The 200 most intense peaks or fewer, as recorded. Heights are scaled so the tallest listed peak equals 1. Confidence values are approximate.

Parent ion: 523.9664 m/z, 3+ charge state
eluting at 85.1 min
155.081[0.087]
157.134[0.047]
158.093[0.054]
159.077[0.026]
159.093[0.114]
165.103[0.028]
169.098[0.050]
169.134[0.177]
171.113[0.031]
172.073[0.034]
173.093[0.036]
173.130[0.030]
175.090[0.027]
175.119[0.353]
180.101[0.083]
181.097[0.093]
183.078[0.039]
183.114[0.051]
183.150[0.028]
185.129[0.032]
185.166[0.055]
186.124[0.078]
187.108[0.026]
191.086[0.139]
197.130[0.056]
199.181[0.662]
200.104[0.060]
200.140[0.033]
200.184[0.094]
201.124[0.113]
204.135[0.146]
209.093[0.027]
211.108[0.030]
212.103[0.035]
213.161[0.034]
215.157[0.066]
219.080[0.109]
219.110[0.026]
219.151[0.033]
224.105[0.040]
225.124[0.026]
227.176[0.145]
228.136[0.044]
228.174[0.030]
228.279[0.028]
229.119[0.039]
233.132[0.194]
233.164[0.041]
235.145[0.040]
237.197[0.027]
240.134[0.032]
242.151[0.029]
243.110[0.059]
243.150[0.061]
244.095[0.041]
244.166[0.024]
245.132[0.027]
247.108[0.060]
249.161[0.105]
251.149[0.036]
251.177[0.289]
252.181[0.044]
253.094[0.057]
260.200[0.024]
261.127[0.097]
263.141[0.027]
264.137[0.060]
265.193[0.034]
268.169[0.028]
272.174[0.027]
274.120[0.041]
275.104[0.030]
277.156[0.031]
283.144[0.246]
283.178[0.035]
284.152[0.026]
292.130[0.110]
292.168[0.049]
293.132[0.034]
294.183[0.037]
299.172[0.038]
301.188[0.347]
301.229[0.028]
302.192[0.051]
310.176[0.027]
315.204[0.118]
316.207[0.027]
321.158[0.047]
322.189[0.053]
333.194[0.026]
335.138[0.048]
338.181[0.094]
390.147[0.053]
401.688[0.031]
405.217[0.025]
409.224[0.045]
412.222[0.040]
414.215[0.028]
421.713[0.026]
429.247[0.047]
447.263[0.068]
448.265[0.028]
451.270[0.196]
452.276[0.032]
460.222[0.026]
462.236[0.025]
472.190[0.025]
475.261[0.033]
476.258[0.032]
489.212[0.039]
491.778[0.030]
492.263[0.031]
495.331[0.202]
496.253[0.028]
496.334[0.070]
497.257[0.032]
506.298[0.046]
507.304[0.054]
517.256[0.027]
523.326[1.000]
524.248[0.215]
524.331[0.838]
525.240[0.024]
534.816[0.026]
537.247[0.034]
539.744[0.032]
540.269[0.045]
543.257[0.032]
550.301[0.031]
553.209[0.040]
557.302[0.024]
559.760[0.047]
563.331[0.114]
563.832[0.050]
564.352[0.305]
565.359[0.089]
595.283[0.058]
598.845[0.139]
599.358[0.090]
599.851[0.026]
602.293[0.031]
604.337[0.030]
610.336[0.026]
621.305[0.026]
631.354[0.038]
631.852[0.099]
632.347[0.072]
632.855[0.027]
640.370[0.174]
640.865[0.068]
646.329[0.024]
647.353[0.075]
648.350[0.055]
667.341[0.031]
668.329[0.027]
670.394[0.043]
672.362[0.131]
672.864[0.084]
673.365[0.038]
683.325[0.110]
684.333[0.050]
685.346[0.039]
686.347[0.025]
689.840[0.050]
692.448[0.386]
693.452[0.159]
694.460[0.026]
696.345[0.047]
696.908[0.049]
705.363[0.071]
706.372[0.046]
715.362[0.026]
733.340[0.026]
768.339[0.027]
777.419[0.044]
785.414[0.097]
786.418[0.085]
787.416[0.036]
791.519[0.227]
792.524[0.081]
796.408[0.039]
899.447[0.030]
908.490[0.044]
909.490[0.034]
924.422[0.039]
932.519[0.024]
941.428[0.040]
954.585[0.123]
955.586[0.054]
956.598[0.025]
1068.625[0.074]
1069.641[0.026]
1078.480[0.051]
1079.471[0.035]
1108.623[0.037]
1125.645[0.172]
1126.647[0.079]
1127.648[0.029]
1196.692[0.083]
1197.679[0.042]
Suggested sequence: LIM(ox)AGNYVKIIYR
Estimated confidence: tentative, 50%
Other possibilities: LIM(ox)AGNYVKLIYR (tentative, 50%)
I/L variants: identical fragment masses.
Observed mass: 1568.877 Da
Peak assignments under the best match: 175.119 y1, 338.181 y2, 451.270 y3, 564.352 y4, 692.448 y5, 791.519 y6, 954.585 y7, 1068.625 y8, 534.816 y8++, 1125.645 y9, 563.331 y9++, 1196.692 y10, 598.845 y10++, 672.362 y11++, 227.176 b2, 158.093 y1-NH3, 321.158 y2-NH3, 1108.623 y9-NH3, 199.181 a2, 243.110 internal AGN, 335.138 internal GNY, 390.147 internal M(ox)AGN, 200.184 a2 M+1, 452.276 y3 M+1, 563.832 y9++ M+1, 565.359 y4 M+1, 672.864 y11++ M+1, 673.365 y11++ M+2, 693.452 y5 M+1, 694.460 y5 M+2, 792.524 y6 M+1, 955.586 y7 M+1, 956.598 y7 M+2, 1126.647 y9 M+1, 1127.648 y9 M+2

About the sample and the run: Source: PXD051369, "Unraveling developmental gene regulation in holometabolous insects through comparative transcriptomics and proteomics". The sample comes from Bombyx mori. Sample details: material: whole animal; time: egg, freshly laid (white); stage: egg. Protein digestion was performed with trypsin. How were the spectra acquired? On Orbitrap Exploris 480, using HCD.